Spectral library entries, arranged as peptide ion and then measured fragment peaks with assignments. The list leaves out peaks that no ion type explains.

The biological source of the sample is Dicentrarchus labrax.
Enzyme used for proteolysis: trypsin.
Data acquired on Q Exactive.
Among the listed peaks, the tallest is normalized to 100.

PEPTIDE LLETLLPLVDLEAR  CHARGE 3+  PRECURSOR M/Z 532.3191
158.0923	6	y1-NH3
175.1189	19	y1
183.1491	39	internal LP-CO
187.1077	3	internal VD-CO
187.1440	6	internal TL-CO
199.1803	41	a2
201.1232	8	internal DL-CO
211.1439	29	internal LP
213.0867	15	internal ET-H2O
215.1026	4	internal VD
215.1388	14	internal TL
227.1751	28	b2
229.1180	5	internal DL
229.1294	6	y2-NH3
231.0973	6	internal ET
243.1338	10	internal LE
246.1558	49	y2
310.2121	13	internal PLV
324.2277	4	internal LLP
326.1706	32	internal LET-H2O
328.1873	4	internal LVD
328.2227	11	a3
344.1812	20	internal LET
356.2175	8	b3
375.1982	19	y3
423.2959	8	internal LPLV
425.2391	11	internal PLVD
429.2704	4	a4
439.2547	25	b4-H2O
456.7606	12	y8++
457.2644	28	b4
488.2824	65	y4
542.3543	12	a5
552.3387	24	b5-H2O
570.3492	27	b5
586.2819	4	y5-NH3
603.3091	100	y5
655.4380	4	a6
665.4222	14	b6-H2O
683.4329	17	b6
702.3770	94	y6
762.4748	4	b7-H2O
780.4863	5	b7
815.4608	35	y7
912.5136	68	y8
1025.5962	4	y9
Confidence in the match: 99%

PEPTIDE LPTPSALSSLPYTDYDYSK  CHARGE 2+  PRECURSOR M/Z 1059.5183
183.1494	17	a2
199.1076	19	internal PT
211.1442	29	b2
234.1447	27	y2
256.1291	29	internal PSA
312.1909	16	b3
369.2125	20	internal PSAL
397.2084	26	y3
477.1968	22	internal PYTD
549.3030	14	b6-H2O
567.3146	26	b6
675.2975	20	y5
755.2897	18	internal PYTDYD
1151.4882	100	y9
1351.6047	26	y11
1438.6320	26	y12
1806.8469	16	y16
1807.8536	21	y16 isotope
Confidence in the match: 99%

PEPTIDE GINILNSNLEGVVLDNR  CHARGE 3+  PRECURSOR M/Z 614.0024
129.1022	14	internal GV-CO
143.1180	56	a2
157.0971	5	internal GV
158.0924	7	y1-NH3
171.1128	24	b2
175.1191	31	y1
185.1649	36	internal VL-CO
200.1395	22	internal IN-CO
202.0821	16	internal NS
213.1600	9	internal VL
215.1389	5	internal LE-CO
228.1338	15	internal IN
229.1181	5	internal LD
243.1335	6	internal LE
256.1656	5	internal GVV
272.1355	11	y2-NH3
285.1557	48	b3
289.1618	94	y2
315.1671	8	internal LNS
316.1259	6	internal NSN
341.2186	6	internal INI
370.2446	12	a4
398.2395	14	b4
404.1878	28	y3
429.2087	7	internal LNSN
500.2452	6	y4-NH3
511.3226	6	b5
517.2727	68	y4
616.3409	100	y5
715.4108	12	y6
772.4308	74	y7
883.4645	10	y8-H2O
901.4730	32	y8
1014.5537	6	y9
1108.5558	7	b11-NH3
1125.5873	6	b11
1215.6346	5	y11
Confidence in the match: 99%